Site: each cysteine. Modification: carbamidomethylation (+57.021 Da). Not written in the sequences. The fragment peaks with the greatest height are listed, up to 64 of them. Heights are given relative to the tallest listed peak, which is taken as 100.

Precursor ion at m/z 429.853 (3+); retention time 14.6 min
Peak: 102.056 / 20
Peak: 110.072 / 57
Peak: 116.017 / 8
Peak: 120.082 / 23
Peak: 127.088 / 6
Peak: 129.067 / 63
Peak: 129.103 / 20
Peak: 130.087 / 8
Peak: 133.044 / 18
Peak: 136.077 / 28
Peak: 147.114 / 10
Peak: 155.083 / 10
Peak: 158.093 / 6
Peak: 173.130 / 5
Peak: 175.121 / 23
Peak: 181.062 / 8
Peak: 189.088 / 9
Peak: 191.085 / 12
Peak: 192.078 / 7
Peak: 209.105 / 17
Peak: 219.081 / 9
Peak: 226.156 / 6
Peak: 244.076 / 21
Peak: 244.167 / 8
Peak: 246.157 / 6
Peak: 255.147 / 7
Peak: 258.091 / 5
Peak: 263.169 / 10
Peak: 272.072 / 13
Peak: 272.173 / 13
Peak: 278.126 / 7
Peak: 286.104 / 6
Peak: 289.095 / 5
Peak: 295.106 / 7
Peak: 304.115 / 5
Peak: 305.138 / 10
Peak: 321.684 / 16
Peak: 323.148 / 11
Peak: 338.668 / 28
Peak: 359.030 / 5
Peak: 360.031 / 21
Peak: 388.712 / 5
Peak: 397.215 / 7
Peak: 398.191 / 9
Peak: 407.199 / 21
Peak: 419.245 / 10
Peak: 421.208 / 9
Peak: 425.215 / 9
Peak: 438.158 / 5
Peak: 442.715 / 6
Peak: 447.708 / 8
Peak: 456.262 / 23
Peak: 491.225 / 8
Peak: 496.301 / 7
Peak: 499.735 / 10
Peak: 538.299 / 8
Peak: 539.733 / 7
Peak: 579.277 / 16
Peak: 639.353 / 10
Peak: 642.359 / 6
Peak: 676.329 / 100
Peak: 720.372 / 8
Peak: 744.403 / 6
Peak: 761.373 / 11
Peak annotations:
y1	175.121
y2	272.173
y3	419.245
y4	579.277
y5	676.329
y5^2	338.668
y6^2	407.199
y7^2	442.715
y8^2	499.735
y1-NH3	158.093
y2-NH3	255.147
y8-NH3^2	491.225
b2-H2O	272.072
a1	102.056
internal-AH	209.105
internal-PC	258.091
internal-NAH	323.148
imm. H	110.072
imm. F	120.082
imm. C(cam)	133.044
Leading candidate: ECNAHPCFPR
How sure: 0.99
Chemical formula: C53H78N18O16S2 | Calculated mass: 1286.5285 Da | Cleavages seen: 8 of 9 | Protein match: Cartilage oligomeric matrix protein (COMP, P49747) | Precursor neutral mass: 1286.537 Da | Residues whose order the peaks leave open: E1-C2

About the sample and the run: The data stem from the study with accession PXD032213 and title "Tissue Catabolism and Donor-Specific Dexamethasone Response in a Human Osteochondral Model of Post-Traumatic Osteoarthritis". The sample under study is from Homo sapiens. The sample: material: explant culture medium; clinical group: normal (Collins grade 0-1); treatment: mechanical injury + TNF-alpha/IL-6/sIL-6R; dose: 60% strain impact; 25 ng/mL TNF-alpha + 50 ng/mL IL-6 + 250 ng/mL sIL-6R; time: pooled medium days 3-21; medium: low-glucose phenol red-free DMEM. For digestion, trypsin was used. Instrument used: Q Exactive HF-X. Fragmentation used: HCD.